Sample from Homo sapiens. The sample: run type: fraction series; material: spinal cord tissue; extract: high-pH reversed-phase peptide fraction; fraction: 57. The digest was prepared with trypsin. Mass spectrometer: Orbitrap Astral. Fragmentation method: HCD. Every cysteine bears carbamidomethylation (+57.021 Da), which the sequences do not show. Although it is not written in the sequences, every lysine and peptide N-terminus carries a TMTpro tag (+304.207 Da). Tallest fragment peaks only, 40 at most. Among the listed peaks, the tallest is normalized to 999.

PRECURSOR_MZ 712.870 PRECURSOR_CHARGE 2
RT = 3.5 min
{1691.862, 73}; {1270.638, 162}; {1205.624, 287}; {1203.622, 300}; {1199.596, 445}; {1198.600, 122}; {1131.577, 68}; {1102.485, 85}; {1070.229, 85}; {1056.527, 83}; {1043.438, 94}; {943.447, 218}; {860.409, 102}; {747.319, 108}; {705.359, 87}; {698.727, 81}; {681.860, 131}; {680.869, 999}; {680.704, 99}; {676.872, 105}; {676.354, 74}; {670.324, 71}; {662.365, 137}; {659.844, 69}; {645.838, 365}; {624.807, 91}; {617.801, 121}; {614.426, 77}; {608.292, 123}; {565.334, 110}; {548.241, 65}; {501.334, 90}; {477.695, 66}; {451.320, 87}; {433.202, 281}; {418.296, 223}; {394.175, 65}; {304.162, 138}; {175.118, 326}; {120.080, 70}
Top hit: LM[Oxidation]LAQDEER
Probability correct: 0.99
PTMs: oxidation on M2
Elemental formula: C53[13C]7H102N14[15N]2O21S
Explained intensity: 42%
Cleavages seen: 7 of 8
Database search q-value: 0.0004
Species: Homo sapiens
Precursor neutral mass: 1423.725 Da
Ion assignments:
{1691.862, 73} (n/a); {1270.638, 162} (n/a); {1205.624, 287} (n/a); {1203.622, 300} (n/a); {1199.596, 445} (n/a); {1198.600, 122} (n/a); {1131.577, 68} (n/a); {1102.485, 85} (n/a); {1070.229, 85} (n/a); {1056.527, 83} (n/a); {1043.438, 94} (n/a); {943.447, 218} (y8-CH4SO); {860.409, 102} (y7); {747.319, 108} (y6); {705.359, 87} (n/a); {698.727, 81} (n/a); {681.860, 131} (n/a); {680.869, 999} (precursor-CH4SO 2+); {680.704, 99} (n/a); {676.872, 105} (n/a); {676.354, 74} (n/a); {670.324, 71} (n/a); {662.365, 137} (n/a); {659.844, 69} (n/a); {645.838, 365} (n/a); {624.807, 91} (n/a); {617.801, 121} (n/a); {614.426, 77} (n/a); {608.292, 123} (n/a); {565.334, 110} (b2); {548.241, 65} (y4); {501.334, 90} (b2-CH4SO); {477.695, 66} (n/a); {451.320, 87} (n/a); {433.202, 281} (y3); {418.296, 223} (b1); {394.175, 65} (n/a); {304.162, 138} (y2); {175.118, 326} (y1); {120.080, 70} (n/a)